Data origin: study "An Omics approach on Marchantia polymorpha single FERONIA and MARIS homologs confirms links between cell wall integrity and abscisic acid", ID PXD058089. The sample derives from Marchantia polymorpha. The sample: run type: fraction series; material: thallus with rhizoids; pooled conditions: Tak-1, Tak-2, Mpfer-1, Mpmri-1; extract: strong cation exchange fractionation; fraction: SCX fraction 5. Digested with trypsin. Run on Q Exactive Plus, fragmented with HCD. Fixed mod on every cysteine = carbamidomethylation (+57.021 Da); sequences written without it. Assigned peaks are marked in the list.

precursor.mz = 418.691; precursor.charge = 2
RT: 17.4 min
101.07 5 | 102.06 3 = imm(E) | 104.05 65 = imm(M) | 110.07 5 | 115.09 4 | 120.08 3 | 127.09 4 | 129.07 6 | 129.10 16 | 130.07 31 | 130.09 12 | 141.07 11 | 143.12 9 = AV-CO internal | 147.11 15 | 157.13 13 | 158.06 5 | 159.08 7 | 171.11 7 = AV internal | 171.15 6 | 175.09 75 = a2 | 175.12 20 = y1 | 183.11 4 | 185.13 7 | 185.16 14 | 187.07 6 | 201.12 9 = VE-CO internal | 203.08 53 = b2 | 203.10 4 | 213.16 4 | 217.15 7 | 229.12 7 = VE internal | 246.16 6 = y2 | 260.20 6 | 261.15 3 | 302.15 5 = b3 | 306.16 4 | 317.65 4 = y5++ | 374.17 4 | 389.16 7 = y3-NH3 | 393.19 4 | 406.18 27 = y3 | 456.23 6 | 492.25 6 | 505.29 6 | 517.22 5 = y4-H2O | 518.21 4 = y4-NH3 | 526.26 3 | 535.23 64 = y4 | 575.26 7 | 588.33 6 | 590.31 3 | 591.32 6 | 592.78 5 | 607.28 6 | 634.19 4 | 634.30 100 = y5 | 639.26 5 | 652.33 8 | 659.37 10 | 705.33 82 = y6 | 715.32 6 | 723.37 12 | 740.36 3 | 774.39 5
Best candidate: MAVECAR
ID confidence: 0.99
Cleavages seen: 6 of 6; Precursor neutral mass: 835.367 Da; Residues the ladder does not order: none